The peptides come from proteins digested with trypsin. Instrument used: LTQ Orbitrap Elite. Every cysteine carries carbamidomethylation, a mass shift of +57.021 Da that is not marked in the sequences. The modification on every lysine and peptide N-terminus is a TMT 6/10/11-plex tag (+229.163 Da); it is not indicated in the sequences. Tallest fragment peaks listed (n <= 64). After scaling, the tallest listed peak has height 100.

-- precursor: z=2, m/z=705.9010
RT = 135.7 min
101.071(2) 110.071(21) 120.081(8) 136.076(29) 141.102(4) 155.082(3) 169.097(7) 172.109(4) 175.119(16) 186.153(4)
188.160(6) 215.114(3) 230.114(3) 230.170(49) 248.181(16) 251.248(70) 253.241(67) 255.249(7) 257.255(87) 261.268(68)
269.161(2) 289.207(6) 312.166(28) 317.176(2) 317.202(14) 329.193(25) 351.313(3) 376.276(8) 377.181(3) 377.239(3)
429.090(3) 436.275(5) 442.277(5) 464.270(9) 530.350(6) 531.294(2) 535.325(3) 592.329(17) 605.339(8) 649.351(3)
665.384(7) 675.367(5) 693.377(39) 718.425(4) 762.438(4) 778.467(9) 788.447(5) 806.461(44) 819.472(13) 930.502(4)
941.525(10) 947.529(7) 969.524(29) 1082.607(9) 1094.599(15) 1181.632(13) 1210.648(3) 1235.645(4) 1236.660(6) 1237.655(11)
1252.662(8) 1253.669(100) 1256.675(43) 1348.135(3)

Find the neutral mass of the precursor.
1409.787 Da, where the mass equals 2 times (m/z − 1.00728).

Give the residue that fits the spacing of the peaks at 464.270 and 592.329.
They sit 128.059 apart, and that matches glutamine (Q) (residue mass 128.059).

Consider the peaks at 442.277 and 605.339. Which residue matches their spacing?
Gap 163.062: tyrosine (Y), residue mass 163.063.

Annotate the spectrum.
175.12 = y1 +R; 329.19 = y3 +PG; 442.28 = y4 +L; 605.34 = y5 +Y; 718.43 = y6 +L; 819.47 = y7 +T; 947.53 = y8 +Q; 1094.60 = y9 +F; 317.20 = b1 +S; 464.27 = b2 +F; 592.33 = b3 +Q; 693.38 = b4 +T; 806.46 = b5 +L; 969.52 = b6 +Y; 1082.61 = b7 +L; 215.11 = y2-NH3; 312.17 = y3-NH3; 930.50 = y8-NH3; 675.37 = b4-H2O; 788.45 = b5-H2O; 289.21 = a1; 436.28 = a2; 665.38 = a4; 778.47 = a5; 941.53 = a6; 377.18 = int FQT; 101.07 = Imm-Q; 120.08 = Imm-F; 136.08 = Imm-Y; 230.17 = whole tag

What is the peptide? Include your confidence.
{"SFQTLYLPGR": "99%"}

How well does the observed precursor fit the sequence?
The m/z should be 705.9008 in theory, so the error is +0.3 ppm.